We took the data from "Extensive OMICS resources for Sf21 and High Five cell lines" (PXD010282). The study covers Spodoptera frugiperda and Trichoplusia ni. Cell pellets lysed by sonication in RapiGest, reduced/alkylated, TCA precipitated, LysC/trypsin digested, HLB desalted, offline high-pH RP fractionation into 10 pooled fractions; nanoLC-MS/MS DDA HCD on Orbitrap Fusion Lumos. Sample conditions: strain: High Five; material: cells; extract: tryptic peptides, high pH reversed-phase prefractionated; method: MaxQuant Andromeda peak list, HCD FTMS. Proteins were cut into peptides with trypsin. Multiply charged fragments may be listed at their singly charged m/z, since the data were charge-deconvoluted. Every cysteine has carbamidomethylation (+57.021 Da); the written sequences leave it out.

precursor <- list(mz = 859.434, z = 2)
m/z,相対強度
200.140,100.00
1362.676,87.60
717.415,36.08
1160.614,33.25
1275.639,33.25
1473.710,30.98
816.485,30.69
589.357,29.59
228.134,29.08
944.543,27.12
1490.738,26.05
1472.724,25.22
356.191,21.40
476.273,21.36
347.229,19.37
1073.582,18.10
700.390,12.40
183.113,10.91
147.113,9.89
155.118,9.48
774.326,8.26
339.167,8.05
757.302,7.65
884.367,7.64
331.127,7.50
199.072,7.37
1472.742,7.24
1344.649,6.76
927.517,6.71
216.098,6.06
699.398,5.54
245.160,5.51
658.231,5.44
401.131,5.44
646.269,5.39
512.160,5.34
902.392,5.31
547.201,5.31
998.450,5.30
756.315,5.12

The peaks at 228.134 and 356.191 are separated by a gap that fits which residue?
The difference is 128.057, which corresponds to glutamine (Q), residue mass 128.059.

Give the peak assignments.
147.113 y1 | 200.140 a2 | 216.098 int. QS | 228.134 b2 | 331.127 int. QSD | 339.167 b3-NH3 | 347.229 y3 | 356.191 b3 | 476.273 y4 | 589.357 y5 | 699.398 y6-H2O | 700.390 y6-NH3 | 717.415 y6 | 756.315 b7-H2O | 757.302 b7-NH3 | 774.326 b7 | 816.485 y7 | 884.367 b8-H2O | 902.392 b8 | 927.517 y8-NH3 | 944.543 y8 | 1073.582 y9 | 1160.614 y10 | 1275.639 y11 | 1362.676 y12 | 1472.724 y13-H2O | 1473.710 y13-NH3 | 1490.738 y13

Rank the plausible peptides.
{"NIQSDSEQVQLESIK": "99%"}

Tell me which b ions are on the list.
b2, b3, b7 and b8.